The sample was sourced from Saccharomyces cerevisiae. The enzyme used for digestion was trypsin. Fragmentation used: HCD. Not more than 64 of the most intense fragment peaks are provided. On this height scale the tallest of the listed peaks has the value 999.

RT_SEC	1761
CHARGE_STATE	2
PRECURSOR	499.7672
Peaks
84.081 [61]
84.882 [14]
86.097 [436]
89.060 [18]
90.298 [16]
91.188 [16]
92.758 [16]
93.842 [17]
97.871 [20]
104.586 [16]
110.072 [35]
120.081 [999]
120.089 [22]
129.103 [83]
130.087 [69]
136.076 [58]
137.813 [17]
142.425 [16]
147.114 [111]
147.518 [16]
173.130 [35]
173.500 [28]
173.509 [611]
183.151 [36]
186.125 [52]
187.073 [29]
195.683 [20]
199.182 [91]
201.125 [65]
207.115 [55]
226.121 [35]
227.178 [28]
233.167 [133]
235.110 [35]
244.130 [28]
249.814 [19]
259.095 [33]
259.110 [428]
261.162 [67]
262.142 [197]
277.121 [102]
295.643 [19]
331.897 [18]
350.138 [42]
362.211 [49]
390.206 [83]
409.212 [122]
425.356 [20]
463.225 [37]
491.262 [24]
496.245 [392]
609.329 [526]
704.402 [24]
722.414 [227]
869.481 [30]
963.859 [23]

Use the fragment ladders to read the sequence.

Precursor: m/z 499.7672; charge: 2+; neutral mass: 997.520 Da.

y ladder as read from the C-terminus, with water plus a proton (19.018) as the base:
y1 147.114: +128.096 = K
y2 262.142: +115.028 = D
y3 409.212: +147.070 = F
y4 496.245: +87.033 = S
y5 609.329: +113.084 = L/I
y6 722.414: +113.085 = L/I
y7 869.481: +147.067 = F
MH+ exceeds the last y ion by 129.05, corresponding to perhaps E

b ions in order from the N-terminus, measured from a proton (1.007):
b2 277.121: +276.114 = a gap that could be E + F
b3 390.206: +113.085 = L/I

Partial sequence: {129.05}FLLSFDK. Mass does not tell L from I, so L stands for either.

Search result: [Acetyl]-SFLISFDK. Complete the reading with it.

- [Acetyl]-S: calculated 129.043, observed 129.05
Its calculated mass is 997.512 Da, and the precursor gives 997.520.

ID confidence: secure
Fragment annotation:
K-17 immonium 84.081
L/I immonium 86.097
F immonium 120.081
y1-18 129.103
y1-17 130.087
y1 147.114
int. IS-28 173.130
int. LI-28 199.182
int. IS 201.125
int. SF-28 207.115
int. LI 227.178
int. FL-28 233.167
int. SF 235.110
y2-18 244.130
b2-18 259.110
int. FL 261.162
y2 262.142
b2 277.121
int. SFD 350.138
a3 362.211
b3 390.206
y3 409.212
int. ISFD 463.225
y4 496.245
y5 609.329
y6-18 704.402
y6 722.414
y7 869.481